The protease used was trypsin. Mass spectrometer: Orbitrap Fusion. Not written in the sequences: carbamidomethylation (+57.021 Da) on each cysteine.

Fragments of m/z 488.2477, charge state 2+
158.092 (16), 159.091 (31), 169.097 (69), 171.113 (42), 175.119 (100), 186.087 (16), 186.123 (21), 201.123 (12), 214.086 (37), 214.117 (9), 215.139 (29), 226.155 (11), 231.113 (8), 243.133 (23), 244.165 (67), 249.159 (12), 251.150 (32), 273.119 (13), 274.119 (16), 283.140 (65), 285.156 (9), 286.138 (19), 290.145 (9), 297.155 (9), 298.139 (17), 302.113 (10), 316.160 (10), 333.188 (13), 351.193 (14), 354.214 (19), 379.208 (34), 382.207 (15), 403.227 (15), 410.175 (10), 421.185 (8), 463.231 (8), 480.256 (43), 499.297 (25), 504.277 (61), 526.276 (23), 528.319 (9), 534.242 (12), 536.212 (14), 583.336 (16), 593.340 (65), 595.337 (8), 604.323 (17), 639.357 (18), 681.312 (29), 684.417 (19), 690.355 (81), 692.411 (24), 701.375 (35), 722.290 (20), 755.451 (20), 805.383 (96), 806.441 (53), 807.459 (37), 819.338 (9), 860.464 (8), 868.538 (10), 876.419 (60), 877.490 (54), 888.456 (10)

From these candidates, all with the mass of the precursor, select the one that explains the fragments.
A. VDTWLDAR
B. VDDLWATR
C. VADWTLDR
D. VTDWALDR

Chosen: C (VADWTLDR). Count of matched b and y ions: 2 for A, 2 for B, 9 for C and 5 for D.

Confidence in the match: 99%
Interpreted peaks: {"158.092": "y1-NH3", "159.091": "imm(W)", "171.113": "b2", "175.119": "y1", "273.119": "y2-NH3", "286.138": "b3", "290.145": "y2", "403.227": "y3", "504.277": "y4", "690.355": "y5", "805.383": "y6", "876.419": "y7"}
Probable second peptide in the scan: PANVLFSAR, 2+, precursor 487.77. Ions: b2 169.097, b3 283.140, y3 333.188, b4 382.207, y4 480.256, y5 593.340, y6 692.411, y8 877.490